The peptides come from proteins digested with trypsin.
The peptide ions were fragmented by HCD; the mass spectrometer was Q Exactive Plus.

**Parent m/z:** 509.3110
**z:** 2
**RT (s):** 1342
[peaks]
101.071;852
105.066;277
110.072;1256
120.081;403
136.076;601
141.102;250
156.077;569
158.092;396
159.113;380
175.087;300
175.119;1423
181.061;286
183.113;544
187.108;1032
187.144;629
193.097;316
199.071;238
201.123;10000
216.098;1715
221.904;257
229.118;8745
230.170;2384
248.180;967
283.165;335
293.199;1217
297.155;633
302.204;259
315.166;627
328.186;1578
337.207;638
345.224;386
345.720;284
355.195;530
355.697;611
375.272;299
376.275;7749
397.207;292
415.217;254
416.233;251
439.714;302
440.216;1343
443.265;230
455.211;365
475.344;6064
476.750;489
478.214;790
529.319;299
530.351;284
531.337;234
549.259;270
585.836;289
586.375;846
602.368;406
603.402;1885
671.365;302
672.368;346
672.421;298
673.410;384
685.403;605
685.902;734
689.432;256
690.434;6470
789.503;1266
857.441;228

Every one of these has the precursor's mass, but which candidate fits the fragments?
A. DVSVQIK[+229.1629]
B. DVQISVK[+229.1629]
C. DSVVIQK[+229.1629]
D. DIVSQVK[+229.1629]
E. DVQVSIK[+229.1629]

DIVSQVK[+229.1629], labeled D.

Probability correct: 0.98
Interpreted peaks: [(201.123, "a2"), (229.118, "b2"), (376.275, "y1"), (690.434, "y4"), (475.344, "y2"), (230.170, "tag ion"), (603.402, "y3"), (216.098, "SQ internal"), (328.186, "b3"), (789.503, "y5"), (187.108, "VS internal"), (101.071, "imm(Q)"), (586.375, "y3-NH3"), (337.207, "y4-NH3^2"), (297.155, "VSQ-H2O internal"), (315.166, "VSQ internal"), (673.410, "y4-NH3"), (159.113, "VS-CO internal"), (672.421, "y4-H2O"), (397.207, "b4-H2O"), (345.720, "y4^2"), (415.217, "b4")]